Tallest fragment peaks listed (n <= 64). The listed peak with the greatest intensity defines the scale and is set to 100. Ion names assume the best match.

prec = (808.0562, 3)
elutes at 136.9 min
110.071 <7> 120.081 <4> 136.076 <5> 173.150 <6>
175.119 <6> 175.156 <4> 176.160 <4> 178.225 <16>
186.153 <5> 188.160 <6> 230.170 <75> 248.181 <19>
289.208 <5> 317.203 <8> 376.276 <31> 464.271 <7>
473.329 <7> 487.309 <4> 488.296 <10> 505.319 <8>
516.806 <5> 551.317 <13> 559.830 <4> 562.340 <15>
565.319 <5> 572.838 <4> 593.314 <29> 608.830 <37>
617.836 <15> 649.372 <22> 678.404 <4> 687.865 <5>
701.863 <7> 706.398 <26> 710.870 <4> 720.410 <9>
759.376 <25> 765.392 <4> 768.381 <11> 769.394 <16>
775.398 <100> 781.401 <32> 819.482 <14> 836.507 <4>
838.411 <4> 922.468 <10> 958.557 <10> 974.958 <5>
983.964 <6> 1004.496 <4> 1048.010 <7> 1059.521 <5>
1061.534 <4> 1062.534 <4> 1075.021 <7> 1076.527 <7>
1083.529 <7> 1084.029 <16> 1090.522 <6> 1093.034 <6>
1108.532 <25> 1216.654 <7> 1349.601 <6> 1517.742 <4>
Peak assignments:
120.081,imm(F)
230.170,cleaved tag
289.208,a1
317.203,b1
376.276,y1
464.271,b2
487.309,y2-18
488.296,b6^2+
505.319,y2
516.806,b7^2+
551.317,b8-98^2+
562.340,y3
565.319,a3
593.314,b3
608.830,b9-98^2+
649.372,y4
678.404,a4
701.863,b11-98^2+
706.398,b4
720.410,y5
759.376,b12-98^2+
775.398,parent-98^3+
819.482,b5
838.411,b14-98^2+
922.468,y7
958.557,b6-17
974.958,b17-98^2+
1004.496,y17-98^2+
1090.522,y9-18
1108.532,y9
1216.654,b9-98
1349.601,y12-98
1517.742,b12-98
Likeliest peptide: (tmt)-SFEILRGS(ph)DGEDSASGEK(tmt)
Reliability: very strong
Other candidates: none in contention
Matched intensity: 68%; Backbone bonds with an ion: 14 of 17; Species: Mus musculus

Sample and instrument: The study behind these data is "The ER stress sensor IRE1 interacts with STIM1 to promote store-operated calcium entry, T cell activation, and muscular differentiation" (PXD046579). In terms of species, the sample is from Mus musculus. The protease used was trypsin. Measured on Orbitrap Fusion Lumos (HCD).